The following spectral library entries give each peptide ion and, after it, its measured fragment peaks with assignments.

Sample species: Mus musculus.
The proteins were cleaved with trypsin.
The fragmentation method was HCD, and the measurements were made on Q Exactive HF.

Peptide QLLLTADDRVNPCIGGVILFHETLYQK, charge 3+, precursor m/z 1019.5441
    101.071[25] "a1"
    110.072[20] "imm(H)"
    120.081[14] "imm(F)"
    129.066[9]
    129.102[18] "y1-H2O"
    130.086[15] "y1-NH3"
    136.076[50] "imm(Y)"
    147.113[26] "y1"
    183.149[15]
    196.145[18]
    197.128[49]
    201.123[13]
    214.155[100] "a2"
    216.098[16]
    224.139[26] "b2-H2O"
    225.123[16] "b2-NH3"
    229.119[9]
    242.150[81] "b2"
    258.145[14] "y2-NH3"
    275.171[12] "y2"
    337.223[13] "b3-H2O"
    338.208[16] "b3-NH3"
    339.167[10]
    355.234[68] "b3"
    422.203[21]
    438.233[17] "y3"
    440.213[17]
    459.737[9] "y7²⁺"
    499.327[17]
    505.246[9]
    533.271[9] "y8²⁺"
    552.336[9] "b5-NH3"
    585.337[24]
    590.827[33]
    611.825[9] "b11-NH3²⁺"
    646.355[10] "y10²⁺"
    652.365[15] "y5"
    682.330[12]
    711.862[8] "b13-NH3²⁺"
    772.354[9]
    781.409[17] "y6"
    825.425[9] "b16-NH3²⁺"
    833.934[9] "b16²⁺"
    870.467[13]
    918.467[27] "y7"
    970.510[17]
    1013.540[19] "precursor-H2O³⁺"
    1013.874[42] "precursor-NH3³⁺"
    1038.989[9]
    1065.537[32] "y8"
    1151.606[11] "y20²⁺"
    1178.615[23] "y9"
    1180.644[71]
    1222.635[18] "b11-NH3"
    1239.654[12]
    1244.645[14] "y22²⁺"
    1291.691[21]
    1295.160[29] "y23²⁺"
    1343.204[10]
    1351.702[23] "y24²⁺"
    1408.260[23]
    1448.743[8]
    1504.814[13] "y13"
    1505.796[11]
Assignment confidence: 99%

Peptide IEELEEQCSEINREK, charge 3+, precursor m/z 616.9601
    101.071[9] "imm(Q)"
    102.055[20] "imm(E)"
    120.081[4]
    129.066[5]
    129.102[12] "y1-H2O"
    130.087[8] "y1-NH3"
    147.113[17] "y1"
    187.144[6]
    197.128[11]
    199.181[6]
    215.139[100] "a2"
    216.151[20]
    217.081[5] "internal-SE"
    225.124[9] "b2-H2O"
    231.097[7] "internal-EE-CO"
    240.098[7] "internal-EQ-H2O"
    241.081[14] "internal-EE-H2O"
    243.134[79] "b2"
    245.076[5]
    258.110[6] "internal-EQ"
    259.092[27] "internal-EE"
    301.307[4]
    326.172[4]
    354.166[16] "b3-H2O"
    369.139[7]
    372.176[28] "b3"
    432.255[6] "y3"
    483.207[7]
    501.218[5] "internal-EELE"
    504.765[10]
    545.257[10] "y9-NH3²⁺"
    546.302[20] "y4"
    553.761[7] "y9²⁺"
    564.740[5]
    572.745[7]
    599.351[5]
    600.778[4]
    609.281[13] "y10-H2O²⁺"
    659.382[16] "y5"
    665.293[6]
    673.802[11] "y11-H2O²⁺"
    682.808[31] "y11²⁺"
    739.351[27] "y12²⁺"
    788.428[12] "y6"
    794.867[21] "y13-H2O²⁺"
    803.873[38] "y13²⁺"
    817.385[6]
    817.897[4]
    846.413[6]
    850.374[6]
    850.890[4]
    859.385[15] "y14-H2O²⁺"
    868.393[30] "y14²⁺"
    875.457[23] "y7"
    960.470[5]
    961.445[5] "y8-NH3"
    978.467[35] "y8"
    1006.530[7]
    1088.535[5]
    1089.494[7] "y9-NH3"
    1106.525[18] "y9"
    1235.567[16] "y10"
    1364.615[9] "y11"
    1365.599[6]
Assignment confidence: 99%

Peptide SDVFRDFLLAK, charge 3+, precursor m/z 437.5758
    107.998[6]
    110.072[9]
    115.050[32]
    120.081[27] "imm(F)"
    129.094[5]
    129.102[66] "y1-H2O"
    130.086[53] "y1-NH3"
    131.081[14]
    147.113[77] "y1"
    157.061[100]
    173.128[13]
    175.072[52] "a2"
    183.150[6]
    187.108[9]
    200.138[11] "y2-H2O"
    201.106[7]
    201.124[9] "y2-NH3"
    203.066[36] "b2"
    218.150[68] "y2"
    284.185[20]
    301.337[48]
    331.233[18] "y3"
    375.719[16]
    420.204[7]
    483.913[6]
    505.296[37] "y8²⁺"
    518.270[9] "internal-DVFR"
    554.829[61] "y9²⁺"
    612.341[22] "y10²⁺"
    633.290[7]
    646.378[7]
    665.340[9]
    676.432[9]
    679.352[17]
    702.715[10]
    720.334[8] "b6"
    778.419[25]
    792.438[15]
    835.489[8]
    863.492[22]
    865.453[6]
    867.392[7] "b7"
    891.513[32]
    893.457[19]
    894.446[9]
    934.537[11]
    962.542[21]
    1006.536[16]
    1007.519[9]
    1354.070[8]
Assignment confidence: 99%